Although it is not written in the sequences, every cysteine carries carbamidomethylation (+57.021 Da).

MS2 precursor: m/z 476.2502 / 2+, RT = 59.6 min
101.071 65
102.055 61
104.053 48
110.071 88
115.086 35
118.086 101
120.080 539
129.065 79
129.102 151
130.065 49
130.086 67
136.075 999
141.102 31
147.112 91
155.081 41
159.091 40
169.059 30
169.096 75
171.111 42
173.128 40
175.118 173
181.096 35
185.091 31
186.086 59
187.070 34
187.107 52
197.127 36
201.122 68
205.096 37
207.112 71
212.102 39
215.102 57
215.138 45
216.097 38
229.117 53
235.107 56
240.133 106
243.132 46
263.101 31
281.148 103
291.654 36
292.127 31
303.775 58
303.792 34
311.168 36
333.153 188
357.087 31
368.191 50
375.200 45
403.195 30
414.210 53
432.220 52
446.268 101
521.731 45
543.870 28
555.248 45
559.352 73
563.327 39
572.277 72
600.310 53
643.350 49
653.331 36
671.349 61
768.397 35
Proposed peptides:
1. QGFVPAAYV, 0.99
Mods: none | Calculated mass: 950.4862 Da | Mass error: -0.3 ppm | Bonds covered: 6 of 8 | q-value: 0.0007 | Observed mass: 950.486 Da | Specificity: one end was not made by the enzyme
What each peak is:
101.071 65 a1
102.055 61 ?
104.053 48 ?
110.071 88 ?
115.086 35 ?
118.086 101 y1
120.080 539 F immonium
129.065 79 ?
129.102 151 ?
130.065 49 ?
130.086 67 ?
136.075 999 Y immonium
141.102 31 int(PA-CO)
147.112 91 ?
155.081 41 ?
159.091 40 ?
169.059 30 b2-NH3
169.096 75 int(PA)
171.111 42 ?
173.128 40 ?
175.118 173 ?
181.096 35 ?
185.091 31 ?
186.086 59 b2
187.070 34 ?
187.107 52 ?
197.127 36 int(VP)
201.122 68 ?
205.096 37 int(GF)
207.112 71 int(AY-CO)
212.102 39 ?
215.102 57 ?
215.138 45 ?
216.097 38 ?
229.117 53 ?
235.107 56 int(AY)
240.133 106 int(PAA)
243.132 46 ?
263.101 31 ?
281.148 103 y2
291.654 36 ?
292.127 31 ?
303.775 58 ?
303.792 34 ?
311.168 36 ?
333.153 188 b3
357.087 31 ?
368.191 50 ?
375.200 45 ?
403.195 30 int(PAAY)
414.210 53 b4-H2O
432.220 52 b4
446.268 101 ?
521.731 45 ?
543.870 28 ?
555.248 45 ?
559.352 73 ?
563.327 39 ?
572.277 72 ?
600.310 53 b6
643.350 49 a7
653.331 36 b7-H2O
671.349 61 b7
768.397 35 ?

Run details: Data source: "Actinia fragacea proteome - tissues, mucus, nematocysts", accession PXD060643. Sample species: Actinia fragacea. Experimental condition: extract: SDT buffer protein extract, trypsin digest. Peptides were produced with trypsin as the protease. Instrument: Q Exactive HF; fragmentation: HCD.